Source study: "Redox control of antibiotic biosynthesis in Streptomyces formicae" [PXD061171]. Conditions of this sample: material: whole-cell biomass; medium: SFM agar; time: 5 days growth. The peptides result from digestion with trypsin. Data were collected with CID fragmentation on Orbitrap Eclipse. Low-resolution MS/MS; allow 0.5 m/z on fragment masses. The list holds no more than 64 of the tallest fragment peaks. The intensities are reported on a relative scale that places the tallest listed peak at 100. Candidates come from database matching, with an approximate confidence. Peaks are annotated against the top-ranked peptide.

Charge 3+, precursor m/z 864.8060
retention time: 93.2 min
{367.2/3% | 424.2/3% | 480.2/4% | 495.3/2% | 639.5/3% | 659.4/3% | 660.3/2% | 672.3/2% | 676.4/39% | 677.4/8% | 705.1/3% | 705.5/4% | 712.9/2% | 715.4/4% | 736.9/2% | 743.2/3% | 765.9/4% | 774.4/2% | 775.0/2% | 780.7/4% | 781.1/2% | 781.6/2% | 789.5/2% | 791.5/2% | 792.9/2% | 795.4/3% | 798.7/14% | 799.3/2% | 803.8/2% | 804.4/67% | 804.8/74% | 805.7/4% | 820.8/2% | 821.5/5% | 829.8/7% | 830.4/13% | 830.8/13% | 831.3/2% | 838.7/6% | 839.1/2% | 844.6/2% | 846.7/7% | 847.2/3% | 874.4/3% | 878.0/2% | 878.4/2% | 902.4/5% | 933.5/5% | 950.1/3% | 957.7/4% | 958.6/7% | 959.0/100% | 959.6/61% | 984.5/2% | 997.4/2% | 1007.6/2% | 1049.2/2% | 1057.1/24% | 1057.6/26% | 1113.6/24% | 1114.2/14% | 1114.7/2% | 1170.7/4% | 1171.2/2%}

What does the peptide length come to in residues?
18 residues in total.

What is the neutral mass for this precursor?
(m/z − 1.00728) × 3 = 2591.396 Da.

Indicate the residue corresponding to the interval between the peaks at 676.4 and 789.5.
The two peaks differ by 113.1; this matches leucine or isoleucine (L/I), residue mass 113.1.

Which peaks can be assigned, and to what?
y3 = 367.2 | y4 = 480.2 | y6 = 676.4 | y7 = 789.5 | y9 = 933.5 | y12²⁺ = 798.7 | b9²⁺ = 830.4 | b12²⁺ = 959.0 | b14²⁺ = 1057.1 | b15²⁺ = 1113.6 | b16²⁺ = 1170.7 | y6-NH3 = 659.4 | a1 = 424.2 | y6 M+1 = 677.4

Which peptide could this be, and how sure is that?
(tmtpro)-FDITTDK(tmtpro)TESGLPVLNAY 99%

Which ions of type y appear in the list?
y3, y4, y6, y7, y9 and y12.

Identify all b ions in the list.
b9, b12, b14, b15 and b16.

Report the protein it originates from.
Aminopeptidase N (KY5_7107c, A0A291QL00), residues 226 to 243.

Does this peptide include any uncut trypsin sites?
Missed cleavage count: 1; located after K7.